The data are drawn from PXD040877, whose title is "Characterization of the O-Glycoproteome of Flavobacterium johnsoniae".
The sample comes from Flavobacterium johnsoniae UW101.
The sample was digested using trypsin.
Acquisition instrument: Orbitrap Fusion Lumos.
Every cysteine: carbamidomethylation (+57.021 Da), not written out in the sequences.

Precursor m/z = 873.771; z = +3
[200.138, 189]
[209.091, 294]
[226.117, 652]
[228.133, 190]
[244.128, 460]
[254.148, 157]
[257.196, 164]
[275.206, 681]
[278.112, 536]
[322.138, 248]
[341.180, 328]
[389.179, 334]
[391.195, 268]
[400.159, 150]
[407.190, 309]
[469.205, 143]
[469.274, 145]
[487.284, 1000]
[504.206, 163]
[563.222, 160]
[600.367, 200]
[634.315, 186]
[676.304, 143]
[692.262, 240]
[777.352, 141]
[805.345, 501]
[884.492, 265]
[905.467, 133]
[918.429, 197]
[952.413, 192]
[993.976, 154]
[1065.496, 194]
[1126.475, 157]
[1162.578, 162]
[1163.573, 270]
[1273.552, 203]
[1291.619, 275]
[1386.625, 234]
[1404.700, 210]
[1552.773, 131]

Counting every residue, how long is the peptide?
Residues: 21.

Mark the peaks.
275.21: y(2)+, 487.28: y(4)+, 600.37: y(5)+, 884.49: y(7)+, 1162.58: y(9)+, 1291.62: y(10)+, 1404.70: y(11)+, 244.13: b(2)+, 407.19: b(3)+, 634.32: b(5)+, 905.47: b(8)+, 257.20: y(2)-H2O+, 469.27: y(4)-H2O+, 226.12: b(2)-H2O+, 389.18: b(3)-H2O+, 504.21: b(4)-NH3+, 200.14: internal NL-CO, 228.13: internal NL, 278.11: internal YN, 322.14: internal SAY, 341.18: internal PDK, 391.20: internal YNL, 400.16: internal DHF, 469.21: internal SAYF, 563.22: internal YDHF

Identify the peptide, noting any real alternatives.
DKYNLISAYFIEYDHFIPDKK, almost certain, 99%